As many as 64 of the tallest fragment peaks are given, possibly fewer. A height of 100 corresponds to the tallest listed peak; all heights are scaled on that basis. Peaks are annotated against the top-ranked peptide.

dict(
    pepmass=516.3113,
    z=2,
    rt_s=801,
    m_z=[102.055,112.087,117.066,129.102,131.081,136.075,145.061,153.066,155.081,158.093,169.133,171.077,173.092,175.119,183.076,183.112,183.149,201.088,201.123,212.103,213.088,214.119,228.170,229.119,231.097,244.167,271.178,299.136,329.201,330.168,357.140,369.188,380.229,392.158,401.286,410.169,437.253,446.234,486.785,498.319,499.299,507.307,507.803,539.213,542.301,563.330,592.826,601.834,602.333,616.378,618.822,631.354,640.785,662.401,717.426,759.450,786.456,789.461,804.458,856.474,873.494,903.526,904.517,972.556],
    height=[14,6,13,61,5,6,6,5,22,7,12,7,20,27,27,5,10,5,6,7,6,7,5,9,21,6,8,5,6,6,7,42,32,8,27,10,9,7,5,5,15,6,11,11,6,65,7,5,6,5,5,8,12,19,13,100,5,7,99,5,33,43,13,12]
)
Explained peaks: {"y1": 175.119, "y6": 717.426, "y7": 804.458, "y8": 903.526, "b2": 228.170, "y1-NH3": 158.093, "precursor-H2O(2+)": 507.307, "precursor-NH3(2+)": 507.803, "immonium R-NH3": 112.087}
Peptide: KVSTSLLQR - probable
Elemental formula: C44H82N14O14
Theoretical neutral mass: 1030.6135 Da
Mass error: -5.3 ppm
Matched intensity: 21%
Source protein: Cell divisionFtsK/SpoIIIE (Amuc_2076, B2UPB4)
Neutral mass: 1030.608 Da
Order not shown by the fragments: T4-Q8
Likely co-fragmented peptide: EAGSTEVNPVYRPK [z=3] - b2 201.088, y2 244.167, y4 563.330, y5 662.401, y6 759.450, y7 873.494

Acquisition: Source species: Akkermansia muciniphila ATCC BAA-835. Recorded for this sample: strain: MucT (ATCC BAA-835); material: cells; medium: basal medium; treatment: vehicle control; time: 21 h. The protein sample was treated with trypsin for digestion. Instrument: Orbitrap Exploris 480 (fragmentation by HCD).